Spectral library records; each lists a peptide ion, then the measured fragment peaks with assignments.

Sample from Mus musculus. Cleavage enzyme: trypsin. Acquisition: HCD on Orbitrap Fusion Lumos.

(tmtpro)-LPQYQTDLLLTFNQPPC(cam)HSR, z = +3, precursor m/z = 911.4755
m=418.299 i=999 (b1)
m=643.410 i=688 (b3)
m=753.347 i=574 (y6)
m=806.474 i=281 (b4)
m=1243.570 i=265 (y10)
m=136.076 i=255 (Imm-Y)
m=178.264 i=238
m=1150.606 i=215 (b7)
m=1142.521 i=210 (y9)
m=995.447 i=190 (y8)
m=292.129 i=183 (internal-QY)
m=733.314 i=178 (internal-PQYQTD)
m=656.293 i=169 (y5)
m=1356.654 i=165 (y11)
m=518.294 i=134
m=566.802 i=132
m=467.769 i=129
m=403.741 i=126
m=736.316 i=125 (y6-NH3)
m=390.303 i=122 (a1)
m=226.119 i=120 (internal-PQ)
m=451.319 i=118
m=934.538 i=116 (b5)
m=348.257 i=101
m=230.170 i=96
m=120.081 i=92 (Imm-F)
m=377.176 i=92 (y6²⁺)
m=305.214 i=91 (tag ion)
m=881.403 i=87 (y7)
m=345.140 i=77 (internal-QTD)
m=323.224 i=73
m=1263.690 i=71 (b8)
m=322.208 i=69
m=175.119 i=68 (y1)
m=864.382 i=68 (y7-NH3)
m=1469.731 i=60 (y12)
m=575.808 i=59
m=509.788 i=59
m=101.071 i=57 (Imm-Q)
m=508.204 i=57 (internal-YQTD)
m=1226.534 i=54 (y10-NH3)
m=412.253 i=48
m=418.267 i=47
m=500.215 i=45
m=715.305 i=45
m=978.425 i=44 (y8-NH3)
m=266.692 i=44
m=110.071 i=44 (Imm-H)
m=1309.157 i=43
m=262.150 i=43 (y2)
m=199.180 i=42
m=597.247 i=41
m=734.898 i=40
m=632.349 i=40
m=1035.577 i=38 (b6)
m=158.964 i=38
m=1376.759 i=38
m=778.478 i=38 (a4)
m=693.314 i=37
m=1339.626 i=36 (y11-NH3)
m=735.342 i=36 (y6-H2O)
m=181.097 i=34
m=300.230 i=34
m=389.185 i=33 (internal-PQY)
ID confidence: 99%